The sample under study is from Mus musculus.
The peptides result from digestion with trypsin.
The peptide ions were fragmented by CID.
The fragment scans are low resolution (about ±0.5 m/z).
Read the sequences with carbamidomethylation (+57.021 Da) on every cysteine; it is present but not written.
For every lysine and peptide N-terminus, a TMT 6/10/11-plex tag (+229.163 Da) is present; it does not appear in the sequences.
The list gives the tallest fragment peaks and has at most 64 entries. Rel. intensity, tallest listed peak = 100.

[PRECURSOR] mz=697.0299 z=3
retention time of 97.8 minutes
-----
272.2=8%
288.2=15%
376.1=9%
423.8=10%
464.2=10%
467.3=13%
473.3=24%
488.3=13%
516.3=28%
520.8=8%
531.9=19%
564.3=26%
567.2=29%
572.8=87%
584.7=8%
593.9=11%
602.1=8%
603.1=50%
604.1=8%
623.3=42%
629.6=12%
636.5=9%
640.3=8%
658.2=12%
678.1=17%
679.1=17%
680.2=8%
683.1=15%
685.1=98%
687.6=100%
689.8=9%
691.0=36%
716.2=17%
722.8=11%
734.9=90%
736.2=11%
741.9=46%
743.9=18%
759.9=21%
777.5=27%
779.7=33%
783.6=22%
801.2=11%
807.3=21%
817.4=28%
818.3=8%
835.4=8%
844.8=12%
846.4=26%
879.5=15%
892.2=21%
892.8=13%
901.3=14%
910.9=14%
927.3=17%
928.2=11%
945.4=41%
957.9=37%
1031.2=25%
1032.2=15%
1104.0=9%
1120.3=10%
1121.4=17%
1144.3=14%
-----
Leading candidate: EQDWDQIQTIDSLLR, probability 0.99
Modifications: only the fixed ones | Molecular formula: C88[13C]4H146N23[15N]O31 | Calculated mass: 2088.0690 Da | Error: -0.6 ppm | Cleavages seen: 11 of 14 | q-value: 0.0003 | Source protein: AMMECR1-like protein (Ammecr1l, Q8JZZ6) | Protein's organism: Mus musculus | Observed mass: 2088.068 Da
Assignments: 687.6 is b(9) 2+; 734.9 is b(10)-H2O 2+; 572.8 is b(7) 2+; 603.1 is y(5); 945.4 is y(8); 957.9 is b(14) 2+; 691.0 is precursor-H2O 3+; 817.4 is y(7); 1031.2 is b(6); 473.3 is y(8) 2+; 743.9 is b(10) 2+; 716.2 is y(6); 1032.2 is b(6) 13C; 288.2 is y(2); 1144.3 is b(7); 901.3 is b(13) 2+; 488.3 is y(4); 844.8 is b(12) 2+; 593.9 is y(10) 2+; 801.2 is b(11) 2+; 602.1 is b(3); 604.1 is y(5) 13C; 818.3 is y(7) 13C